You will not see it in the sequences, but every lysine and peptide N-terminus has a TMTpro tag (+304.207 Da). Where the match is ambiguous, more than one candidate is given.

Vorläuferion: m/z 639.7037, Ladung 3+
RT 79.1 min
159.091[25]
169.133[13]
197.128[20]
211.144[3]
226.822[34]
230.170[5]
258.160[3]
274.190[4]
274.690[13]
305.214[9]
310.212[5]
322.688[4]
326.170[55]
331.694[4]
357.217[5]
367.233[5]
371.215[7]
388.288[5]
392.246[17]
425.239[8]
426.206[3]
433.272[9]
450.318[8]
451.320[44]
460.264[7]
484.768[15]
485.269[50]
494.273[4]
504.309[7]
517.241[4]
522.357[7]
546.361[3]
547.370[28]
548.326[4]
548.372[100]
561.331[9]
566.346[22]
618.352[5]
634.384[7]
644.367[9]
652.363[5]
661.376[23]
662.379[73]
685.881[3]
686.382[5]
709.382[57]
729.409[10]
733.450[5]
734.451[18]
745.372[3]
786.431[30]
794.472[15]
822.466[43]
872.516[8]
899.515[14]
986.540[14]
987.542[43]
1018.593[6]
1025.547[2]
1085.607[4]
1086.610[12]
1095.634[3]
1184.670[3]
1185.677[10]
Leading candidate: SPYGIPVIGYDK
Confidence in the match: confident, 99%
Modified residues: only the fixed ones
Theoretical neutral mass: 1916.0904 Da
Error: -0.6 ppm
Bonds covered: 9 of 11
From protein: Zinc protease (Bd3869, Q6MGQ5)
Protein positions: 150-161
Organism: Bdellovibrio bacteriovorus
Precursor neutral mass: 1916.089 Da
Peaks accounted for:
y1	451.320
y2	566.346
y3	729.409
y4	786.431
y5	899.515
y7	1095.634
y7²⁺	548.326
b1	392.246
b3	652.363
b4	709.382
b5	822.466
b7	1018.593
a5	794.472
internal-IPV	310.212
internal-GIPV	367.233
intact tag	305.214
Probably co-isolated: QAGTPIDVVWPK, 3+, precursor 640.38. Ions: b2 504.309, y2 548.372, b3 561.331, b4 662.379, y3 734.451, b6 872.516, b7 987.542, b8 1086.610, b9 1185.677

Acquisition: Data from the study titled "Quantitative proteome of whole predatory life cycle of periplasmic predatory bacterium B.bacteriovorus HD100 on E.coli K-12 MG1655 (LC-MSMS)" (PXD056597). Sample species: Bdellovibrio bacteriovorus HD100. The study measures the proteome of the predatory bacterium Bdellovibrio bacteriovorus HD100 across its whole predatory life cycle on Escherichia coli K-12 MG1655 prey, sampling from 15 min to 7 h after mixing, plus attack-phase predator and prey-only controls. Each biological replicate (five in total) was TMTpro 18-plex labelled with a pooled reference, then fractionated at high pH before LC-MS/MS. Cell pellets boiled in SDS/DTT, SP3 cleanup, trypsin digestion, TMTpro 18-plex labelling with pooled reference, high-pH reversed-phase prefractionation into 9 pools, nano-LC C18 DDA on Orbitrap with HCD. Recorded for this sample: strain: HD100 and K-12 MG1655; material: cell pellet; genotype: wild type; medium: Ca/HEPES buffer. The digesting enzyme was trypsin. Measurements were performed with Orbitrap Fusion Lumos as the instrument.